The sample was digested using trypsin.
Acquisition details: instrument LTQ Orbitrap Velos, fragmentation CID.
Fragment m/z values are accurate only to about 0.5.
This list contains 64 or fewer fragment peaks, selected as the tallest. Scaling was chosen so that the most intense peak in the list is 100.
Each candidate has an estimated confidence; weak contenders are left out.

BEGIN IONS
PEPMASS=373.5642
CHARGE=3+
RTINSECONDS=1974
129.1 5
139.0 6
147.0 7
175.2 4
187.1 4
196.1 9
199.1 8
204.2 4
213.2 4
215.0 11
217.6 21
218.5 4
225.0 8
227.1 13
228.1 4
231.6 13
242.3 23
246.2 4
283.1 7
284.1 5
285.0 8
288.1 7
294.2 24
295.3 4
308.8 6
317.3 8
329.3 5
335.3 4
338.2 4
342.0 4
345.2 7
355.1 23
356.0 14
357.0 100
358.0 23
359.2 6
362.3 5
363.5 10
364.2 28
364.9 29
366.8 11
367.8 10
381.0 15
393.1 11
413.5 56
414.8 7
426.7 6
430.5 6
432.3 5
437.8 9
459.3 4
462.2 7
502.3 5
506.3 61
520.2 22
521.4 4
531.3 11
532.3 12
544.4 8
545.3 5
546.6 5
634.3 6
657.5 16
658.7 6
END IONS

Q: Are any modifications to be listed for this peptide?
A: No modifications to list.

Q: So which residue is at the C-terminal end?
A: Lysine, written K.

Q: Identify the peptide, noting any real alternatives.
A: RHPALNAIVK
Estimated probability: 0.99

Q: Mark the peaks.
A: y1 147.0; y2 246.2; y4 430.5; y5 544.4; y6 657.5; y6²⁺ 329.3; y7²⁺ 364.9; y8²⁺ 413.5; b2 294.2; b3²⁺ 196.1; b4 462.2; b4²⁺ 231.6; b6²⁺ 345.2; b7²⁺ 381.0

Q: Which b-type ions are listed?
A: b2, b3, b4, b6 and b7.

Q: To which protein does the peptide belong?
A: G patch domain-containing protein 2-like (GPATCH2L, Q9NWQ4), residues 96 to 105.

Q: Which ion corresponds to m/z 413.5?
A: m/z 413.5 is labelled y8²⁺, which refers to the last 8 residues (PALNAIVK), charge 2+.